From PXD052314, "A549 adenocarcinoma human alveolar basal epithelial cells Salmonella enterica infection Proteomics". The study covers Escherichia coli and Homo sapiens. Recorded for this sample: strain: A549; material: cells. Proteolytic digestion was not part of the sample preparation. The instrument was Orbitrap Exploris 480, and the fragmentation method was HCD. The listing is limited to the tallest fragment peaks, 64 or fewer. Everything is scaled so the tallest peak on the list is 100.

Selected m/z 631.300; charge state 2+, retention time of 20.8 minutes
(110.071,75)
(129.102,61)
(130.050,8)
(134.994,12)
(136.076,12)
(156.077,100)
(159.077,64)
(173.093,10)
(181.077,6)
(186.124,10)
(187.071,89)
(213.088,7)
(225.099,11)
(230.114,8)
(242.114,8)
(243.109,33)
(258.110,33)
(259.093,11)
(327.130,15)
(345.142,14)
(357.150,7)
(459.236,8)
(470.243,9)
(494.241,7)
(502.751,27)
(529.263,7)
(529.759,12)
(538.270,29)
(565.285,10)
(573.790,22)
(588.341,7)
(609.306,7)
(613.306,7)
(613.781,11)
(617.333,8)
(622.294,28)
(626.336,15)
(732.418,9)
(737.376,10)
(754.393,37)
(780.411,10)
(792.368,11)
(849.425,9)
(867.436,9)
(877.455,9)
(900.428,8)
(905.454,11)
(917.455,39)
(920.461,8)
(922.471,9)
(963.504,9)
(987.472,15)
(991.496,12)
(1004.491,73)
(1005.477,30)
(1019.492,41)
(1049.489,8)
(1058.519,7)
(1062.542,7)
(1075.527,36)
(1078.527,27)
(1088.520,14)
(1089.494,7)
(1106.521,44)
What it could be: {"DAASYQRLNSH": "99%"}
Molecular formula: C52H80N18O19
Theoretical neutral mass: 1260.5847 Da
Explained intensity: 78%
Cleavages seen: 10 of 10
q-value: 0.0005
Species: Homo sapiens
Order not shown by the fragments: none
Marked peaks: y1 156.077, y2 243.109, y3 357.150, y4 470.243, y5 626.336, y6 754.393, y7 917.455, y7^2 459.236, y8 1004.491, y8^2 502.751, y9 1075.527, y9^2 538.270, y10^2 573.790, b2 187.071, b3 258.110, b4 345.142, b7 792.368, b8 905.454, b9 1019.492, b10 1106.521, y2-H2O 225.099, y5-NH3 609.306, y6-NH3 737.376, y7-NH3 900.428, y8-NH3 987.472, y8-NH3^2 494.241, y9-NH3 1058.519, y9-H2O^2 529.263, y9-NH3^2 529.759, b4-H2O 327.130, b10-H2O 1088.520, b10-NH3 1089.494, a2 159.077, a3 230.114, a8 877.455, a9 991.496, a10 1078.527, parent-H2O^2 622.294, Imm-H 110.071, Imm-Y 136.076